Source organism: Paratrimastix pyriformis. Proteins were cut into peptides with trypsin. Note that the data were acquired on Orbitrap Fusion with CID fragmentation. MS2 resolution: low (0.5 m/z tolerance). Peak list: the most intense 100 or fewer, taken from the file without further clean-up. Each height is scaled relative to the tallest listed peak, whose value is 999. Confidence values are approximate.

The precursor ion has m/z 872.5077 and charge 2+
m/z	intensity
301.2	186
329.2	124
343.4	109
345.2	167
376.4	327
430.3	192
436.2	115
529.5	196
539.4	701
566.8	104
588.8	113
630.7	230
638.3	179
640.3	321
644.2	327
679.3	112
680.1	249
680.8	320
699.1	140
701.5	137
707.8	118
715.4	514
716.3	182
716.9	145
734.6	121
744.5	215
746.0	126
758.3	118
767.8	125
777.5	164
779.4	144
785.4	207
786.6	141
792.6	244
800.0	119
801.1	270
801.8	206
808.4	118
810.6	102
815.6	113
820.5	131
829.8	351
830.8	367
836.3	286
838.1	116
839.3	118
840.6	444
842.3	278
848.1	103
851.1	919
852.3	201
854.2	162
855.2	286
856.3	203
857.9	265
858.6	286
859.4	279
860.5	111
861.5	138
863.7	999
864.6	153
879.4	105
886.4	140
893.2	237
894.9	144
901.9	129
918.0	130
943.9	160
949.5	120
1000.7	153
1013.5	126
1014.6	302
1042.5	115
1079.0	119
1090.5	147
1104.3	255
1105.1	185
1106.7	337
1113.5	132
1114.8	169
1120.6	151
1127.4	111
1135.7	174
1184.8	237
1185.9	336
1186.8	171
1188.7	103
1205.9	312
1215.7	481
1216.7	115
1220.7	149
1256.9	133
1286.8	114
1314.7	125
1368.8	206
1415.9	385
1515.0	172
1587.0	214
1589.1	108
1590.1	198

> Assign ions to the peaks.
{"376.4": "y1", "539.4": "y2", "1000.7": "y6", "1114.8": "y7", "1215.7": "y8", "1314.7": "y9", "1415.9": "y10", "329.2": "b1", "430.3": "b2", "529.5": "b3", "744.5": "b5", "858.6": "b6", "1106.7": "b8", "1205.9": "b9", "1368.8": "b10", "840.6": "b6-18", "1188.7": "b9-17", "863.7": "precursor-18^2", "1216.7": "y8 M+1"}

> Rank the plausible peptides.
  (+229.16)-VTVTNNTFVYK(+229.16) 99%